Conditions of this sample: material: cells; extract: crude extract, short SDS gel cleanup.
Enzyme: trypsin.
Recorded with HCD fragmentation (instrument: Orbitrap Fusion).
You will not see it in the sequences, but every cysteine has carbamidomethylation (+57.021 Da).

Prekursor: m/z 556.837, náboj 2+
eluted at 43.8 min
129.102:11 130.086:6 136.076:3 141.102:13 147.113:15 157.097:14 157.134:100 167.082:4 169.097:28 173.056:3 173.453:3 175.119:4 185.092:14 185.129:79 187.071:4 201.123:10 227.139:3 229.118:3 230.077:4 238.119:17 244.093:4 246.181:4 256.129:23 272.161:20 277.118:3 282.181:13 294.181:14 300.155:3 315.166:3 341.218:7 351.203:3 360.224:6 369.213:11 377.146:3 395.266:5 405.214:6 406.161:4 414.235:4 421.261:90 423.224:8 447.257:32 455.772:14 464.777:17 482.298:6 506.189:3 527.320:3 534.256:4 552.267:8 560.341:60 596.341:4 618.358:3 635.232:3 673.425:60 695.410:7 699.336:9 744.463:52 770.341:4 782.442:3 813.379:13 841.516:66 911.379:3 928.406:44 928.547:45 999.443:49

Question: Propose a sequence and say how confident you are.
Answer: ALSPAIISNVK (99%)

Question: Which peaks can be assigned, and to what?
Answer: {"147.113": "y1", "246.181": "y2", "360.224": "y3", "447.257": "y4", "560.341": "y5", "673.425": "y6", "744.463": "y7", "841.516": "y8", "421.261": "y8 2+", "928.547": "y9", "464.777": "y9 2+", "185.129": "b2", "272.161": "b3", "369.213": "b4", "129.102": "y1-H2O", "130.086": "y1-NH3", "455.772": "y9-H2O 2+", "351.203": "b4-H2O", "157.134": "a2", "341.218": "a4", "141.102": "PA-CO internal", "157.097": "SP-CO internal", "167.082": "SP-H2O internal", "169.097": "PA internal", "185.092": "SP internal", "201.123": "LS internal", "238.119": "SPA-H2O internal", "256.129": "SPA internal", "282.181": "PAI internal", "315.166": "ISN internal", "395.266": "PAII internal", "414.235": "ISNV internal", "482.298": "PAIIS internal", "596.341": "PAIISN internal"}

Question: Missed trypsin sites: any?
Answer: Missed cleavages: none.